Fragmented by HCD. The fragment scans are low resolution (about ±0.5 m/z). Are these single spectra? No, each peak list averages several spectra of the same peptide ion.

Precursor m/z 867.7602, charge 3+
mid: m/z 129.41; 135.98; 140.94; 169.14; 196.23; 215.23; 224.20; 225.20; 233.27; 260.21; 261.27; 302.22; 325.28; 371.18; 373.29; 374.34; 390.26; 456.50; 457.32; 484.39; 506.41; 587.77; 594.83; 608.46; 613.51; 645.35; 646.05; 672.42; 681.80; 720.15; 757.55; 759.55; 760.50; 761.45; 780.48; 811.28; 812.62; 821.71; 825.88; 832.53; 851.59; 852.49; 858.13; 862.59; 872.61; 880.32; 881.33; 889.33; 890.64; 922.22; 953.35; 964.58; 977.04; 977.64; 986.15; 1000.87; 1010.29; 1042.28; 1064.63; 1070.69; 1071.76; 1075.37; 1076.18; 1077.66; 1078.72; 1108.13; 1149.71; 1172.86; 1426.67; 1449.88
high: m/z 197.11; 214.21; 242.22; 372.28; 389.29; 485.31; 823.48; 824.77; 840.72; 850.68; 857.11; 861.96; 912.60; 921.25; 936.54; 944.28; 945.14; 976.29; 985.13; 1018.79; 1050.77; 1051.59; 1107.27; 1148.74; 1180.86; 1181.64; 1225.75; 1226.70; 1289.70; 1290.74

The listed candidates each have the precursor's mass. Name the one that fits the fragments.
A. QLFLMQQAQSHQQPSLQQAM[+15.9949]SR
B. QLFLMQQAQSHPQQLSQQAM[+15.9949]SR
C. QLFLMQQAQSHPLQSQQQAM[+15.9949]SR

B, sequence QLFLMQQAQSHPQQLSQQAM[+15.9949]SR. Matched b and y fragment ions: 17 for A, 19 for B and 17 for C.

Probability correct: 0.99
Assigned peaks:
- 214.21: a2
- 224.20: b2-H2O
- 242.22: b2
- 371.18: b3-H2O
- 389.29: b3
- 390.26: b3 iso1
- 484.39: b4-H2O
- 608.46: y5
- 645.35: y11++
- 757.55: y13++
- 760.50: b13-H2O++
- 821.71: y14++
- 823.48: y7
- 857.11: y15++
- 861.96: precursor-H2O+++
- 921.25: y16++
- 936.54: y8
- 985.13: y17++
- 1050.77: y18++
- 1064.63: y9
- 1070.69: b9-H2O
- 1107.27: y19++
- 1180.86: y20++
- 1289.70: y11
- 1290.74: y11 iso1
- 1426.67: y12